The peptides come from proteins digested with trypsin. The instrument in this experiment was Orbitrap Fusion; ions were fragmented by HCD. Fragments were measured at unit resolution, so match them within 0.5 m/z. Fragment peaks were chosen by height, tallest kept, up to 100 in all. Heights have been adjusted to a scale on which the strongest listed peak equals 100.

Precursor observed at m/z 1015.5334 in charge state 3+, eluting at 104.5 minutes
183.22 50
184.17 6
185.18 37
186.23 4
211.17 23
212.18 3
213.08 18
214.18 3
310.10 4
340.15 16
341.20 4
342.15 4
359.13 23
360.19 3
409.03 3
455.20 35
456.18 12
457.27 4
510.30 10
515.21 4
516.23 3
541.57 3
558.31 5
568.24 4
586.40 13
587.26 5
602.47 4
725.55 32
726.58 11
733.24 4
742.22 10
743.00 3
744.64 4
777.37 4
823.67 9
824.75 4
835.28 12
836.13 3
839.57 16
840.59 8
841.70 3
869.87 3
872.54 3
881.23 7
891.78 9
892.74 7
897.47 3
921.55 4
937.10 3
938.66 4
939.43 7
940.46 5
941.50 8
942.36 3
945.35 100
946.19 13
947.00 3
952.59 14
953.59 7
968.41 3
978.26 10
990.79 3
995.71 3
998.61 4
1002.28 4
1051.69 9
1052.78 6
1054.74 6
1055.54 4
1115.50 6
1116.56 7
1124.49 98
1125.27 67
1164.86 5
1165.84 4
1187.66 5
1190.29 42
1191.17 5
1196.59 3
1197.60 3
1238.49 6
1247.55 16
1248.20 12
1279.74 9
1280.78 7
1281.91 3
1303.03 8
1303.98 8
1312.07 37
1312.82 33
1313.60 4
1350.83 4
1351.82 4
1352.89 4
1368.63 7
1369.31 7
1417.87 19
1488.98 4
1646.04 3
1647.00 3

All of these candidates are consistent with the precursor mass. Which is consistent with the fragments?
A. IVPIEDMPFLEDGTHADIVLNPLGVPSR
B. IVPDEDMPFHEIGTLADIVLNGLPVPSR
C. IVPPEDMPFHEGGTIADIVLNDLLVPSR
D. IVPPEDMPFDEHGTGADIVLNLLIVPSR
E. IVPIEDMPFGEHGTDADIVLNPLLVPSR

A
b and y ions that find a matching peak: 22 for A, 13 for B, 9 for C, 10 for D and 9 for E.

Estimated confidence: almost certain
Peaks accounted for: a2 at 185.18; b2 at 213.08; b3 at 310.10; y3 at 359.13; y3+i at 360.19; y5 at 515.21; y7 at 725.55; y7+i at 726.58; y14²⁺ at 744.64; y16²⁺ at 823.67; y8 at 839.57; y8+i at 840.59; y17²⁺ at 881.23; y18²⁺ at 945.35; y9 at 952.59; y9+i at 953.59; y27³⁺ at 978.26; y19²⁺ at 1002.28; y10 at 1051.69; y10+i at 1052.78; y21²⁺ at 1124.49; y11 at 1164.86; y11+i at 1165.84; y23²⁺ at 1247.55; y12 at 1279.74; y12+i at 1280.78; y24²⁺ at 1312.07; y13 at 1350.83; y13+i at 1351.82; y16 at 1646.04; y16+i at 1647.00